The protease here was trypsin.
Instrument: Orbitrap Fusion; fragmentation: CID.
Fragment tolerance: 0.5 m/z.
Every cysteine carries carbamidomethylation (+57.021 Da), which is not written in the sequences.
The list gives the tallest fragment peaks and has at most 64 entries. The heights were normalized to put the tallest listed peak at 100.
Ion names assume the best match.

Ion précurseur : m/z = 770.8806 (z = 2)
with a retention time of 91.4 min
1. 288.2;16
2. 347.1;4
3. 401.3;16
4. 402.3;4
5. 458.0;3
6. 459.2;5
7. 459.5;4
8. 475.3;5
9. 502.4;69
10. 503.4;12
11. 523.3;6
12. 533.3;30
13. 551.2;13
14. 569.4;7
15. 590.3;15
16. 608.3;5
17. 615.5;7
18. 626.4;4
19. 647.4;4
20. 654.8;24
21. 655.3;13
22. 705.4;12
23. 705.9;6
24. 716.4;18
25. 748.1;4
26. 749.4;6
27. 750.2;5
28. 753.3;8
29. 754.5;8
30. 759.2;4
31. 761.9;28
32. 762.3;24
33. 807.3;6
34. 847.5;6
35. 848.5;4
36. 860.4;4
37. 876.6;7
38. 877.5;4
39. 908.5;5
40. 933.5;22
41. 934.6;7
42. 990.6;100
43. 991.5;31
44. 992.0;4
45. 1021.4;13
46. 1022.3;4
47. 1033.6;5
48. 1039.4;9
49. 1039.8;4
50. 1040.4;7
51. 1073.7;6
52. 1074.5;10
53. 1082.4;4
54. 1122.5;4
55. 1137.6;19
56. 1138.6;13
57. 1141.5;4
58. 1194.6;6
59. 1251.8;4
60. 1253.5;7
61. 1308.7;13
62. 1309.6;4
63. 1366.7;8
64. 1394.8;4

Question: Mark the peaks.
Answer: 288.2 = y2 +LR | 401.3 = y3 +L | 502.4 = y4 +T | 615.5 = y5 +I | 716.4 = y6 +T | 876.6 = y7 +C | 933.5 = y8 +G | 990.6 = y9 +G | 1137.6 = y10 +F | 569.4 = y10²⁺ | 1194.6 = y11 +G | 1251.8 = y12 +G | 626.4 = y12²⁺ | 1308.7 = y13 +G | 654.8 = y13²⁺ | 705.4 = y14²⁺ +T | 347.1 = b4 | 551.2 = b6 +GF | 608.3 = b7 +G | 1039.4 = b11 | 1253.5 = b13 +TL | 1366.7 = b14 +L | 533.3 = b6-H2O | 590.3 = b7-H2O | 647.4 = b8-H2O | 807.3 = b9-H2O | 1021.4 = b11-H2O | 1122.5 = b12-H2O | 523.3 = a6 | 761.9 = precursor-H2O²⁺ | 402.3 = y3 iso1 | 503.4 = y4 iso1 | 877.5 = y7 iso1 | 934.6 = y8 iso1 | 991.5 = y9 iso1 | 1022.3 = b11-H2O iso1 | 1138.6 = y10 iso1 | 1309.6 = y13 iso1

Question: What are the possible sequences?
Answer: MTGGGFGGCTITLLR
How sure: almost certain, 99%

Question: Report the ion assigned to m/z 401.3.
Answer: m/z 401.3 is assigned as y3, that is, the last 3 residues (LLR), charge 1+.

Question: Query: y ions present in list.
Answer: y2, y3, y4, y5, y6, y7, y8, y9, y10, y11, y12, y13 and y14.